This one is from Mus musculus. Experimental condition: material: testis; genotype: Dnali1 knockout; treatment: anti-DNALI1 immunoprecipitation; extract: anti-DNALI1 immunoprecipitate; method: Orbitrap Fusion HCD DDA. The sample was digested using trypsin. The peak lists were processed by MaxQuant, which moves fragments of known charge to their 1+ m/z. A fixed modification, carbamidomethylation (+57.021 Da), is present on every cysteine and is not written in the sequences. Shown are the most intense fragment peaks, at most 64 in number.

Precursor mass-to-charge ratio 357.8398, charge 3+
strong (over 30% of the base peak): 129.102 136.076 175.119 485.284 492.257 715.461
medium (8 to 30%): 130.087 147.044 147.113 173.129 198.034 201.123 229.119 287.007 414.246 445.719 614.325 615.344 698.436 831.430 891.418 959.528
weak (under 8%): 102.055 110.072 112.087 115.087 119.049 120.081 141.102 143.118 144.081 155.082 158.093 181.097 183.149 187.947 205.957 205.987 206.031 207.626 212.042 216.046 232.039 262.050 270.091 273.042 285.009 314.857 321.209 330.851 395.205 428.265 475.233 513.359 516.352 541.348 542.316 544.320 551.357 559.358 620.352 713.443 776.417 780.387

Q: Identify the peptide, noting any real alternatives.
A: YQCKPGYR
How sure: very high, 99%

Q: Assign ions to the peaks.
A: {"112.087": "Imm-R-NH3", "136.076": "Imm-Y", "158.093": "y(1)-NH3", "175.119": "y(1)", "395.205": "y(3)", "475.233": "y(4)-NH3", "492.257": "y(4)", "620.352": "y(5)", "780.387": "y(6)", "891.418": "y(7)-NH3"}

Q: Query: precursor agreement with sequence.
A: Calculated m/z: 357.8395; error: +0.8 ppm.

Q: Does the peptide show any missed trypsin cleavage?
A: There are none.

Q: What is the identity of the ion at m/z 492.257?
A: The peak at m/z 492.257 belongs to y(4), i.e. the last 4 residues (PGYR), charge 1+.